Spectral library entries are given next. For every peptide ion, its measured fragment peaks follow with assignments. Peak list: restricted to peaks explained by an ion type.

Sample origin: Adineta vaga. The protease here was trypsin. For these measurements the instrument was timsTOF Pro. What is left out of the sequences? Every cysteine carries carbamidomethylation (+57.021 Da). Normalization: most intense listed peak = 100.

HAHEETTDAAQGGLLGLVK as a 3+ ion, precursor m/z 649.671
  328.151,7% b3-H2O
  353.152,12% b6^2
  403.676,4% b7^2
  416.284,13% y4
  452.184,19% b8-H2O^2
  461.191,85% b8^2
  487.700,9% b9-H2O^2
  496.708,43% b9^2
  529.373,20% y5
  532.225,12% b10^2
  596.257,8% b11^2
  604.248,19% b5
  642.449,7% y6
  653.277,5% b13^2
  687.292,4% b6-H2O
  699.475,19% y7
  705.298,17% b6
  756.497,100% y8
  788.334,5% b7-H2O
  806.343,5% b7
  867.529,21% y9-NH3
  884.556,41% y9
  921.369,24% b8
  955.594,21% y10
  964.407,4% a9
  992.405,25% b9
  1026.631,5% y11
  1063.443,18% b10
  1064.440,20% b10+i
ID confidence: 99%